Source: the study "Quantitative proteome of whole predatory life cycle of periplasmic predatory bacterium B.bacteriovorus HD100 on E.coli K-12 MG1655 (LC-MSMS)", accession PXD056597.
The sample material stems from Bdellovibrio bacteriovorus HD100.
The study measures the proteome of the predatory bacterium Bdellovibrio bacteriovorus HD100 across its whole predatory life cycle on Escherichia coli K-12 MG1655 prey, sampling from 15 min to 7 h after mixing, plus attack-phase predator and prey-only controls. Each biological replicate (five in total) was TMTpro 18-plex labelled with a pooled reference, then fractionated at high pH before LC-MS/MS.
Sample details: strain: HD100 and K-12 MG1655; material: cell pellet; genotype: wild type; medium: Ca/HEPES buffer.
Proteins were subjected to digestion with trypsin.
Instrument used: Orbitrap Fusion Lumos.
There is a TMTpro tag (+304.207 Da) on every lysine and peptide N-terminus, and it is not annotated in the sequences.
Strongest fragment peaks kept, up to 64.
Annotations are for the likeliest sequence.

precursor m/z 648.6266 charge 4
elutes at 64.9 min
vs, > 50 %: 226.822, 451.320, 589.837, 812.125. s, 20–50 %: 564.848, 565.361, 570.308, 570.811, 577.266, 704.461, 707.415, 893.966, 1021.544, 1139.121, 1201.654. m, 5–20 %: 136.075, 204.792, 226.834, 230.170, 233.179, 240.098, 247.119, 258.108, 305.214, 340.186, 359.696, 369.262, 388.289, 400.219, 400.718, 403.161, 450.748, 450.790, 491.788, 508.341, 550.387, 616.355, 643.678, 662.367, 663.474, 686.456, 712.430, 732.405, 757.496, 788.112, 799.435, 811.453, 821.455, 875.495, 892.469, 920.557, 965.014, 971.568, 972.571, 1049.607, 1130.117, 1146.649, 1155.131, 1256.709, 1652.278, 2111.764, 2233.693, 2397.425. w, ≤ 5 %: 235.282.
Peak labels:
- y1, 451.320
- y2, 550.387
- y3, 663.474
- y7++, 589.837
- y10++, 732.405
- b1++, 369.262
- b2++, 450.790
- b4++, 564.848
- b7++, 707.415
- b11++, 965.014
- b11+++, 643.678
- Imm-Y, 136.075
- whole tag, 305.214
Proposed peptide: KYLDAVDERDDLVK
Estimated confidence: confident
Alternatives: none
Modified residues: only the fixed ones; Elemental formula: C97[13C]21H194N22[15N]6O35; Monoisotopic mass: 2590.4788 Da; Precursor error: -0.6 ppm; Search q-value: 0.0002; Protein: EcxA zinc-binding domain-containing protein (Bd1841, Q6MM07); Protein positions: 553-566; Protein's organism: Bdellovibrio bacteriovorus; Order taken from the database: L3-D4, A5-D7, E8-D11